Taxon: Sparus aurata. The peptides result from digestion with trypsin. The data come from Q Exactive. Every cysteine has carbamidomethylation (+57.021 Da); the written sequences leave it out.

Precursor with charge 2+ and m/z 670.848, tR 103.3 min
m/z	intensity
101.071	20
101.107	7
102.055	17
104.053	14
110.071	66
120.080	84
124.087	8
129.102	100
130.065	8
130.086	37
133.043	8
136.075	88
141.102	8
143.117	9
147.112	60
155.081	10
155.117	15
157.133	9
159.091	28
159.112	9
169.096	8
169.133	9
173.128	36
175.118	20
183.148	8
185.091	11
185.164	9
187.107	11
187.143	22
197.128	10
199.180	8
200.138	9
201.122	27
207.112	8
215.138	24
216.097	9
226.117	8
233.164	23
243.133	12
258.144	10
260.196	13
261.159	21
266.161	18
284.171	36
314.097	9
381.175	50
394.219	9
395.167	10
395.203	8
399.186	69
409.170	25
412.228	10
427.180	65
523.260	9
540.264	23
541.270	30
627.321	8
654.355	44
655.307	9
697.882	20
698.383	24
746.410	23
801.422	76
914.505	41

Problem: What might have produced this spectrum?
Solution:
  [Gln->pyro-Glu]-QDSILFIEQHK (prob. 99%)

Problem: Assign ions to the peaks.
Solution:
* 101.071 = immonium Q
* 101.107 = immonium K
* 102.055 = immonium E
* 110.071 = immonium H
* 120.080 = immonium F
* 129.102 = y1-H2O
* 130.086 = y1-NH3
* 147.112 = y1
* 173.128 = int SI-CO
* 201.122 = int SI
* 215.138 = int IE-CO
* 233.164 = int LF-CO
* 243.133 = int IE
* 261.159 = int LF
* 266.161 = y2-H2O
* 284.171 = y2
* 314.097 = b3
* 394.219 = y3-H2O
* 395.167 = int EQH
* 395.203 = y3-NH3
* 399.186 = a4
* 409.170 = b4-H2O
* 412.228 = y3
* 427.180 = b4
* 523.260 = y4-H2O
* 540.264 = b5
* 541.270 = y4
* 654.355 = y5
* 801.422 = y6
* 914.505 = y7

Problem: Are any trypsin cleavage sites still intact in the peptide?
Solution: There are none.

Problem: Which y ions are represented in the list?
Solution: y1, y2, y3, y4, y5, y6 and y7.